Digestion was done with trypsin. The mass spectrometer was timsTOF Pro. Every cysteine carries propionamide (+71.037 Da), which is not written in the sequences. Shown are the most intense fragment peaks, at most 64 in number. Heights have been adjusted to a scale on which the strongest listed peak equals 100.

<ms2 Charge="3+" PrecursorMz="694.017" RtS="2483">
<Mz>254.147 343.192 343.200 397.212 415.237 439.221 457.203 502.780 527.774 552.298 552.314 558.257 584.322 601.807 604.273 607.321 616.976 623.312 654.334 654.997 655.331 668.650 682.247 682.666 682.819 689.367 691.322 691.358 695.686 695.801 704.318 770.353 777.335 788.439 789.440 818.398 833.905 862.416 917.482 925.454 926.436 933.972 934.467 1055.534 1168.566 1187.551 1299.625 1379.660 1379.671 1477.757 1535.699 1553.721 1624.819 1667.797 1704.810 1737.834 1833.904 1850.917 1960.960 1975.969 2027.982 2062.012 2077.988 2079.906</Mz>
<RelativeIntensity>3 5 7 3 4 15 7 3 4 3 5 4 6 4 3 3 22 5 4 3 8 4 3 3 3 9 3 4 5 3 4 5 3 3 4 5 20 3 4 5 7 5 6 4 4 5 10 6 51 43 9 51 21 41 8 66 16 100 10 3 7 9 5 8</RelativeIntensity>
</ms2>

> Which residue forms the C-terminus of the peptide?
The residue is lysine (K).

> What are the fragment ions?
mz,ion
439.221,y(3)
552.298,y(4)
689.367,y(5)
788.439,y(6)
917.482,y(7)
527.774,y(8)²⁺
1168.566,y(9)
1379.671,y(11)
1553.721,y(12)
833.905,y(13)²⁺
1737.834,y(14)
1850.917,y(15)
343.200,b(3)
1535.699,y(12)-H2O
1833.904,y(15)-NH3
1960.960,y(16)-H2O
397.212,b(4)-NH3
1624.819,b(14)-NH3
691.322,internal PNNHEV

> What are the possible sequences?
{"TQIAICPNNHEVHIYEK": "secure"}

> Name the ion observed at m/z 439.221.
Peak m/z 439.221 -> y(3): the last 3 residues (YEK), charge 1+.

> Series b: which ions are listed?
b3.

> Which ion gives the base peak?
The annotation at m/z 1850.917 is y(15), which stands for the last 15 residues (IAICPNNHEVHIYEK), charge 1+.

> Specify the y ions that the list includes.
y3, y4, y5, y6, y7, y8, y9, y11, y12, y13, y14 and y15.